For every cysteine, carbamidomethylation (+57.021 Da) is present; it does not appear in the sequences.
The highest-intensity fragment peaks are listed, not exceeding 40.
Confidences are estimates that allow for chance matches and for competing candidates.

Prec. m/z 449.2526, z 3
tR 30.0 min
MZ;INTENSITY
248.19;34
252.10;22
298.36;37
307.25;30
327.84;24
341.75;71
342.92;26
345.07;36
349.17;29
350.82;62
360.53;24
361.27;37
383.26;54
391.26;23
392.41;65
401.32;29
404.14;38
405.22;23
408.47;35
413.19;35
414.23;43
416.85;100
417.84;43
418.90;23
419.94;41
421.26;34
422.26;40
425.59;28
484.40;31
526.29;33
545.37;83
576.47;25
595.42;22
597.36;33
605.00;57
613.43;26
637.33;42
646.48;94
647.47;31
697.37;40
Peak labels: 248.19: y2, 307.25: b6++, 350.82: b7++, 361.27: y3, 401.32: b8++, 526.29: b5, 545.37: y5, 613.43: b6, 646.48: y6, 647.47: y6 M+1
Call: TGRPNSSTLALTK
Posterior probability: 0.99
Modified residues: none
Theoretical neutral mass: 1344.7361 Da
Error: -0.1 ppm
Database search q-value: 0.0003
Protein match: Uncharacterized protein (TCDM_02643, V5BQQ6)
Neutral mass: 1344.736 Da
Stretches of unproven order: T1-N5, L9-A10, T12-K13

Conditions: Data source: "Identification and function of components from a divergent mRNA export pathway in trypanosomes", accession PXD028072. Species of origin: Trypanosoma cruzi Dm28c. Enzyme used for proteolysis: trypsin. For these measurements the instrument was LTQ Orbitrap XL ETD. Low-resolution MS/MS; allow 0.5 m/z on fragment masses.